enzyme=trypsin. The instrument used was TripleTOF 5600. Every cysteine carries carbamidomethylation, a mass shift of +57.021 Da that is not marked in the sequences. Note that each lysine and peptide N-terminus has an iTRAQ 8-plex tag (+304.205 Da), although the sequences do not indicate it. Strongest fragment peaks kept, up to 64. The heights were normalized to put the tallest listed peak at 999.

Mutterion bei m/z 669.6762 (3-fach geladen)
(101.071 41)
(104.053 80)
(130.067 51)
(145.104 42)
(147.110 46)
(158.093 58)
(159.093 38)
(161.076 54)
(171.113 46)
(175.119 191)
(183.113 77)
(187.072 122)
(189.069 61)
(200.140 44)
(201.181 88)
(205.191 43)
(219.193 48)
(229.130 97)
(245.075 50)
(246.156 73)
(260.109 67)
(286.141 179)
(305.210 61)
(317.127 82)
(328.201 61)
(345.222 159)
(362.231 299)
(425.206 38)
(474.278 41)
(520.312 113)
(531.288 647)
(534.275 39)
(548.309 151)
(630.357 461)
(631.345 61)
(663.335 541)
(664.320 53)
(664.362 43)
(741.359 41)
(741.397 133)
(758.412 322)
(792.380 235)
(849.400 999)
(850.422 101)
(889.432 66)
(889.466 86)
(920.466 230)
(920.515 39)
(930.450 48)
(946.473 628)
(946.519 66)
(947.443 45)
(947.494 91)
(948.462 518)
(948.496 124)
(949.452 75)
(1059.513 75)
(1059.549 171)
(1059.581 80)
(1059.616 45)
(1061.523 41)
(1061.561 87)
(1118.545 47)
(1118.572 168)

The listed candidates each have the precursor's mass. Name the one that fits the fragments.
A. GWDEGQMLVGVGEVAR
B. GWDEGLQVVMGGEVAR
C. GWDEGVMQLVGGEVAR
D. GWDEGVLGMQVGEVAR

Option D, GWDEGVLGMQVGEVAR.

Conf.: 99%
Peak assignments:
- b(5), 849.400
- y(5), 531.288
- y(9), 946.473
- b(3), 663.335
- b(6), 948.462
- y(6), 630.357
- y(7), 758.412
- b(1), 362.231
- b(4), 792.380
- y(1), 175.119
- internal EGV, 286.141
- y(10), 1059.549
- b(8), 1118.572
- y(3), 345.222
- b(2), 548.309
- y(7)-NH3, 741.397
- internal EG, 187.072
- a(2), 520.312
- y(2)-NH3, 229.130
- b(7), 1061.561
- y(8), 889.466
- internal GMQ, 317.127
- immonium M, 104.053
- y(2), 246.156
- internal GM, 189.069
- cleaved tag, 305.210
- y(3)-NH3, 328.201
- y(1)-NH3, 158.093
- internal DE, 245.075
- b(6)-H2O, 930.450
- internal LG, 171.113
- immonium Q, 101.071
- immonium W, 159.093